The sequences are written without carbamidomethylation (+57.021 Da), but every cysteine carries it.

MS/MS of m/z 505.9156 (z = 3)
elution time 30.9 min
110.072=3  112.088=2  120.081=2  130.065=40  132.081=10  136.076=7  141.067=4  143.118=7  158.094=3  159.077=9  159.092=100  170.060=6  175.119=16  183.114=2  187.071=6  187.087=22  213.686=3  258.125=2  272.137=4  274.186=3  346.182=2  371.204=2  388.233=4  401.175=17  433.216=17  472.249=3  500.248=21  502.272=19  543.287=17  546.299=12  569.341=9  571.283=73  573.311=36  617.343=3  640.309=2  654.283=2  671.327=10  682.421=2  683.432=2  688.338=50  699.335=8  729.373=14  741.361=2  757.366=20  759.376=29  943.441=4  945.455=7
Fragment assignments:
  175.119 y_1
  274.186 y_2
  388.233 y_3
  502.272 y_4
  573.311 y_5
  688.338 y_6
  759.376 y_7
  945.455 y_8
  272.137 b_2
  401.175 b_3
  500.248 b_4
  571.283 b_5
  757.366 b_6
  943.441 b_8
  158.094 y_1-NH3
  371.204 y_3-NH3
  741.361 y_7-H2O
  472.249 a_4
  543.287 a_5
  729.373 a_6
  159.077 int(AD-CO)
  187.071 int(AD)
  258.125 int(AW)
  112.088 R-NH3 immonium
  159.092 W immonium
Putative peptide: RDEVAWADANNVR
Chance of being right: 99%
Mods: none; Formula: C63H98N22O22; Precursor mass error: +1.6 ppm; Intensity explained: 72%; Stretches of unproven order: R1-D2
Likely also present: VRDVVLNTAISGNR, 3+, precursor 505.29. Ions: y_3 346.182, y_4 433.216, y_5 546.299, b_5 569.341, b_6 682.421

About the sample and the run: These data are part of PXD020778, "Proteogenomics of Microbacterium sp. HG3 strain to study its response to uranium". The sample originates from Microbacterium sp. Experimental condition: strain: HG3. The enzyme used for digestion was trypsin. Instrument: Q Exactive HF.